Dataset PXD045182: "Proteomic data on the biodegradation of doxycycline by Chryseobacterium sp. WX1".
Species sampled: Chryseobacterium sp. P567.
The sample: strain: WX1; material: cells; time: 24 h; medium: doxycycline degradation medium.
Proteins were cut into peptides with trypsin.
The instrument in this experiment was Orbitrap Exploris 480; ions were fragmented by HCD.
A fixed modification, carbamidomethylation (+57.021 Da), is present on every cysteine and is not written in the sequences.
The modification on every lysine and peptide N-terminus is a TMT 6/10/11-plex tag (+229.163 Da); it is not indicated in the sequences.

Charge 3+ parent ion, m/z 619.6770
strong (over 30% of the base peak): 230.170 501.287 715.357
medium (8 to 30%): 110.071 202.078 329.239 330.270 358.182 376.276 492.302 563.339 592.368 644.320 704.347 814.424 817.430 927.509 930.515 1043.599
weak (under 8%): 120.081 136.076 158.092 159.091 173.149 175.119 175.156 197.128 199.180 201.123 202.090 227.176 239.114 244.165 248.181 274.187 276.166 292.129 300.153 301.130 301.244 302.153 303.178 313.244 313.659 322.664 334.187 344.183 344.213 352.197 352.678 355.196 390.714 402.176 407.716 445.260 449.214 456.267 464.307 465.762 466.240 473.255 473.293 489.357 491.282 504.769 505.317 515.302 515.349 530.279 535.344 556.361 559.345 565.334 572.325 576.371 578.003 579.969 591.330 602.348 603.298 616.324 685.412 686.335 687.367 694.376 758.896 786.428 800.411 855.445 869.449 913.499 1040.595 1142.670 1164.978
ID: NEGNAVLLITHYQR (0.99)
PTMs: only the fixed ones | Calculated mass: 1856.0107 Da | Mass error: -0.8 ppm | Matched intensity: 55% | Backbone bonds with an ion: 13 of 13 | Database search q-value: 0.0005 | Neutral mass: 1856.009 Da | Order taken from the database: none
Fragment matches: [(110.071, "Imm-H"), (136.076, "Imm-Y"), (158.092, "y1-NH3"), (175.119, "y1"), (230.170, "whole tag"), (302.153, "y4++"), (303.178, "y2"), (334.187, "ITH-H2O internal"), (344.213, "b1"), (352.197, "ITH internal"), (352.678, "y5++"), (402.176, "THY internal"), (445.260, "a2"), (449.214, "y3-NH3"), (465.762, "y7++"), (466.240, "y3"), (473.255, "b2"), (530.279, "b3"), (603.298, "y4"), (616.324, "a4"), (644.320, "b4"), (686.335, "y5-H2O"), (704.347, "y5"), (715.357, "b5"), (786.428, "a6"), (800.411, "y6-NH3"), (814.424, "b6"), (817.430, "y6"), (927.509, "b7"), (930.515, "y7"), (1040.595, "b8"), (1043.599, "y8"), (1142.670, "y9")]